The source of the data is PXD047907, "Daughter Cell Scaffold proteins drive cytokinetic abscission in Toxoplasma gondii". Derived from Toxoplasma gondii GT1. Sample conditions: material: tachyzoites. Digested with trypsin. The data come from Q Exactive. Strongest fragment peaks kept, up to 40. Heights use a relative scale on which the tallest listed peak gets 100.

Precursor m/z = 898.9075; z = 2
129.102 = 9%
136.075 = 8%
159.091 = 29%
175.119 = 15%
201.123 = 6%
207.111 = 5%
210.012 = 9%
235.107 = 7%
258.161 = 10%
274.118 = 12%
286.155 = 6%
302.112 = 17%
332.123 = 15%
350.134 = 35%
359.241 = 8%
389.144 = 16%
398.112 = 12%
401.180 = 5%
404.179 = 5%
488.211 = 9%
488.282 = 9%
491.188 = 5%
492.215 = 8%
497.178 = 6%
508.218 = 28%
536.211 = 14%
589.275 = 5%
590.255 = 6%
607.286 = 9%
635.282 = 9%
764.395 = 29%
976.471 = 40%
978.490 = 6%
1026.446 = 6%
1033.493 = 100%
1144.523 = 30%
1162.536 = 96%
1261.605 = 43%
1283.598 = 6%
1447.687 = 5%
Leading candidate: FSDWVEGPDFEEALR, 0.99
Precursor mass error: -2.7 ppm | Cleavages seen: 10 of 14 | Protein: DNA helicase (TGGT1_237220, S7UQY5) | Neutral mass: 1795.800 Da
Peak labels: y1 175.119 | y3 359.241 | y4 488.282 | y6 764.395 | y8 976.471 | y9 1033.493 | y10 1162.536 | y11 1261.605 | y12 1447.687 | b2 235.107 | b3 350.134 | b4 536.211 | b5 635.282 | y10-H2O 1144.523 | b3-H2O 332.123 | a2 207.111 | a4 508.218 | a5 607.286 | int(WV-CO) 258.161 | int(DW-CO) 274.118 | int(WV) 286.155 | int(DW) 302.112 | int(SDW) 389.144 | int(DWV) 401.180 | int(SDWV) 488.211 | immonium W 159.091